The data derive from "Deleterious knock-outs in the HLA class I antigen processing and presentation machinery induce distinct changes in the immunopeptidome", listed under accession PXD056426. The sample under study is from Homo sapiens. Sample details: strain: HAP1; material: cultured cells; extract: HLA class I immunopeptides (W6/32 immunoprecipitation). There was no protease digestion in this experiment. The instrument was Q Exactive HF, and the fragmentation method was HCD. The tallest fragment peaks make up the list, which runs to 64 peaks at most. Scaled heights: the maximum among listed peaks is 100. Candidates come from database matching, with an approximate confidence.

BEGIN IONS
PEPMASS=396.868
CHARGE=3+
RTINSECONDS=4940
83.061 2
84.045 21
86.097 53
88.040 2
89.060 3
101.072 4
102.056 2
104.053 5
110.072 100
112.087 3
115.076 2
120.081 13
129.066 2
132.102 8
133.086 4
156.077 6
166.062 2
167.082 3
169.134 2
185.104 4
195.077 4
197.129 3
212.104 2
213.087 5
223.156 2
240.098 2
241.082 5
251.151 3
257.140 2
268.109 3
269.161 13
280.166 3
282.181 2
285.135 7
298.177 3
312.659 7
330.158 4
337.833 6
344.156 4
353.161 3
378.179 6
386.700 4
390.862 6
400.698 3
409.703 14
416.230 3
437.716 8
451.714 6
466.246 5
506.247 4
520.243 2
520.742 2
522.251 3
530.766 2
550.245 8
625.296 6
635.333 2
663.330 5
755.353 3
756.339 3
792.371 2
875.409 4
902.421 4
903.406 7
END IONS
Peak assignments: 132.102 is y1+, 269.161 is y2+, 416.230 is y3+, 409.703 is y6++, 466.246 is y7++, 530.766 is y8++, 251.151 is y2-H2O+, 400.698 is y6-H2O++, 522.251 is y8-NH3++, 240.098 is b2-H2O+, 241.082 is b2-NH3+, 625.296 is b5-NH3+, 312.659 is b5-H2O++, 755.353 is b6-H2O+, 756.339 is b6-NH3+, 378.179 is b6-H2O++, 902.421 is b7-H2O+, 903.406 is b7-NH3+, 451.714 is b7-H2O++, 520.243 is b8-H2O++, 101.072 is a1+, 390.862 is precursor-H2O+++, 257.140 is int FH-CO, 285.135 is int FH, 550.245 is int RDMF, 84.045 is immonium E-H2O, 86.097 is immonium L/I, 88.040 is immonium D, 102.056 is immonium E, 104.053 is immonium M, 110.072 is immonium H, 112.087 is immonium R-NH3, 120.081 is immonium F, 520.742 is b8-H2O++ M+1
Peptide: QEIRDMFHL (prob. 99%)
Modifications: none; Formula: C52H81N15O15S; Calculated mass: 1187.5757 Da; Intensity explained: 76%; Cleavages seen: 6 of 8; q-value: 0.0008; Taxon: Homo sapiens; Residues the ladder does not order: R4-M6